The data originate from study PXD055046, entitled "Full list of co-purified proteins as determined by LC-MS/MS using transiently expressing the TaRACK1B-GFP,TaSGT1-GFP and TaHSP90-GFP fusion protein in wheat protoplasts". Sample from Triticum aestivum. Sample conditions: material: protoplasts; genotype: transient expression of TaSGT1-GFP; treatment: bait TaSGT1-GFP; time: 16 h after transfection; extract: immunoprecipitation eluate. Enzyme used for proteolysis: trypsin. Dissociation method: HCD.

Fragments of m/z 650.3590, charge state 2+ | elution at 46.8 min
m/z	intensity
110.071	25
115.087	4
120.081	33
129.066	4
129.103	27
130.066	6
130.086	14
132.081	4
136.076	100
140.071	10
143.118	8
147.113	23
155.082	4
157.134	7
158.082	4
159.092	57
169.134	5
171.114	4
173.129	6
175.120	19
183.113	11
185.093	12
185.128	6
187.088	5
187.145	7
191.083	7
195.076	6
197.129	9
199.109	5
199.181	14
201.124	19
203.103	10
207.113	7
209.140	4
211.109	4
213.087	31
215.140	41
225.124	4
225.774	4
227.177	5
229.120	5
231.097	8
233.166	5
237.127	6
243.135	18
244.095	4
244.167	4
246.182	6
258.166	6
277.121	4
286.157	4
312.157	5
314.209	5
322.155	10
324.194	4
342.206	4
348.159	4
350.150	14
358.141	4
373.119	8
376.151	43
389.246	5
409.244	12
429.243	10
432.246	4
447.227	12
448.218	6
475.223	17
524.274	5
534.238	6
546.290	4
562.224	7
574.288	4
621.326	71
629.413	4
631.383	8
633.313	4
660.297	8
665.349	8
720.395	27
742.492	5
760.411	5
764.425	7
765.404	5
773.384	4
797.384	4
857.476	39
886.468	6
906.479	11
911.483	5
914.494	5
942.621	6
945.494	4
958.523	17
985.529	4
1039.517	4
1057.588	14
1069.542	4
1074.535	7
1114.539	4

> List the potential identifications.
EIVTPEEIITR
P(correct): 99%
Could also be: none close

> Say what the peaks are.
175.12 = y1 | 215.14 = a2 | 225.12 = b2-H2O | 243.14 = b2 | 314.21 = a3 | 324.19 = b3-H2O | 342.21 = b3 | 389.25 = y3 | 429.24 = y7++ | 631.38 = y5 | 760.41 = y6 | 857.48 = y7 | 911.48 = b8 | 958.52 = y8 | 1057.59 = y9
Likely interfering peptide: ETYWVPDYVK (2+, m/z 650.32): 147.11 = y1 | 231.10 = b2 | 246.18 = y2 | 409.24 = y3 | 524.27 = y4 | 621.33 = y5 | 720.40 = y6 | 906.48 = y7 | 1069.54 = y8